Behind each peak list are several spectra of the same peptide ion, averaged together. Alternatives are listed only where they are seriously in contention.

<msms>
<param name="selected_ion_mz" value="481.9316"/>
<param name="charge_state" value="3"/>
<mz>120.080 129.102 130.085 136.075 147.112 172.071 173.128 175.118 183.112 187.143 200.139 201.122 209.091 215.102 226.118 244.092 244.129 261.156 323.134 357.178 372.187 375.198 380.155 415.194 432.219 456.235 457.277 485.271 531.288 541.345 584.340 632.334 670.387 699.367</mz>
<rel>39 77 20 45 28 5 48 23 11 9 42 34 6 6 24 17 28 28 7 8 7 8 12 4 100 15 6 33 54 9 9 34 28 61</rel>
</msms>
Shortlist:
  KDQIVDLTVGNNK (confidence 99%)
Modified residues: none
Chemical formula: C61H106N18O22
Calculated monoisotopic mass: 1442.7729 Da
Explained intensity: 74%
Assignments:
432.219	y4
129.102	y1-H2O
699.367	b6
531.288	y5
173.128	internal TV-CO
632.334	y6
201.122	internal TV
485.271	b4
261.156	y2
147.112	y1
244.129	b2
226.118	b2-H2O
130.085	y1-NH3
244.092	internal DQ
183.112	internal TV-H2O
584.340	b5
357.178	internal DQI
375.198	y3
372.187	b3
215.102	internal VD
457.277	a4
172.071	internal GN
415.194	y4-NH3

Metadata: The sample was prepared from Homo sapiens. How were the ions fragmented? By HCD.